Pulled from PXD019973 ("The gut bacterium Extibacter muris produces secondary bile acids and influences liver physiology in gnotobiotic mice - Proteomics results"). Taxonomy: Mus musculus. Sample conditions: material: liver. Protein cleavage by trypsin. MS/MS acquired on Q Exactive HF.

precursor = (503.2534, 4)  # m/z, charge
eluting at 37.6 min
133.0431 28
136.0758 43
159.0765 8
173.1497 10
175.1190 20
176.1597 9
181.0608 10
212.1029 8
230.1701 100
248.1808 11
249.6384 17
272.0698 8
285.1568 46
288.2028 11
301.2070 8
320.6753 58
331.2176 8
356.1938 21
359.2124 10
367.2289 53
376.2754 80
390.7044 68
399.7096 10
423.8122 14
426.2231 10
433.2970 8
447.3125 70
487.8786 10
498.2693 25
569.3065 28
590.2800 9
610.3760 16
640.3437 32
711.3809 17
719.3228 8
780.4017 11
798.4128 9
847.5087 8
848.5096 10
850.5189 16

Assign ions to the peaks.
376.2754	y1
447.3125	y2
610.3760	y3
367.2289	b1
498.2693	b2
249.6384	b2++
569.3065	b3
285.1568	b3++
640.3437	b4
320.6753	b4++
711.3809	b5
356.1938	b5++
798.4128	b6
399.7096	b6++
780.4017	b6-H2O
390.7044	b6-H2O++
426.2231	b7-H2O++
159.0765	int AS
133.0431	immonium C(cam)
136.0758	immonium Y
230.1701	cleaved tag

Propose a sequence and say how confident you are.
[TMT6plex]-HMAAASAEC[Carbamidomethyl]QNYAK[TMT6plex]
Assignment confidence: very strong
Close rivals: -